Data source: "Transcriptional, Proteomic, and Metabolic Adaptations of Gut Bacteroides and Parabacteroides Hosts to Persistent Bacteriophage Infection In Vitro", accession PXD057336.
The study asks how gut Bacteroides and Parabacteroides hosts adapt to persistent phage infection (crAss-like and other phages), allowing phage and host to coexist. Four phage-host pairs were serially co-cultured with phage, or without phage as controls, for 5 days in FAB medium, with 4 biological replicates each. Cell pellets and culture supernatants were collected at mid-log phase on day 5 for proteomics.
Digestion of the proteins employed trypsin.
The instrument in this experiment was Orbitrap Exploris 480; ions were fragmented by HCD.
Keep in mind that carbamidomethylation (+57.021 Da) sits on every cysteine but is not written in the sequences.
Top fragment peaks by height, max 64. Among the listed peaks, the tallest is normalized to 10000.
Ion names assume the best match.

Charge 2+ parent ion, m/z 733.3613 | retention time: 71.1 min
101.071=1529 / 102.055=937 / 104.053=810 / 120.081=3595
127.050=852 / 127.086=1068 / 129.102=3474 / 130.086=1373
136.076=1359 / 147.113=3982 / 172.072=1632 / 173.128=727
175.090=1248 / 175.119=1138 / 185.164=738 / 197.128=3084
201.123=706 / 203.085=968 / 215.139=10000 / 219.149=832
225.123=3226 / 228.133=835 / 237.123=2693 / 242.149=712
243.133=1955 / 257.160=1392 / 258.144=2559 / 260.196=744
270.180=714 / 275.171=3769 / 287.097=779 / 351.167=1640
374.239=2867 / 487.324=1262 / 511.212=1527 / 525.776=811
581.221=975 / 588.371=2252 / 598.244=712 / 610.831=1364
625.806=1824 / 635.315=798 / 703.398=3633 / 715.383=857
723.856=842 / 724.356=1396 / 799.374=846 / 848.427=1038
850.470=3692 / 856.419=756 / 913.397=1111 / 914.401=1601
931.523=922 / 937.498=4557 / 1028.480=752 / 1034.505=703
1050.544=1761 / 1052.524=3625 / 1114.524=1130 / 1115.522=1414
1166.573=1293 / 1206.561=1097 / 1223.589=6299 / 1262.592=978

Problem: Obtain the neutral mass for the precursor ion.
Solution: That works out to 1464.708 Da: (m/z − 1.00728) × 2.

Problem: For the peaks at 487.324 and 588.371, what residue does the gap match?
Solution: The residue matching the gap of 101.047 is threonine (T), residue mass 101.048.

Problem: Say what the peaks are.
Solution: {"147.113": "y1 +K", "275.171": "y2 +Q", "374.239": "y3 +V", "487.324": "y4 +L", "588.371": "y5 +T", "703.398": "y6 +D", "850.470": "y7 +F", "937.498": "y8 +S", "1052.524": "y9 +D", "1166.573": "y10 +N", "1223.589": "y11 +G", "243.133": "b2 +EL", "129.102": "y1-H2O", "130.086": "y1-NH3", "257.160": "y2-H2O", "258.144": "y2-NH3", "1034.505": "y9-H2O", "1206.561": "y11-NH3", "225.123": "b2-H2O", "511.212": "b5-H2O", "598.244": "b6-H2O", "102.055": "a1", "215.139": "a2", "724.356": "precursor-H2O²⁺", "172.072": "int GN", "228.133": "int VQ", "287.097": "int GND", "101.071": "Imm-Q", "120.081": "Imm-F"}

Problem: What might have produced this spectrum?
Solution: ELGNDSFDTLVQK (confidence 99%)

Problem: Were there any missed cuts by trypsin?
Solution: None.

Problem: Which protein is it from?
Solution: Glycosyl hydrolase family 92 (BILFYP9_03475, A0A6N2WGV0, Bacteroides intestinalis), residues 265 to 277 (shared; other genes: 6).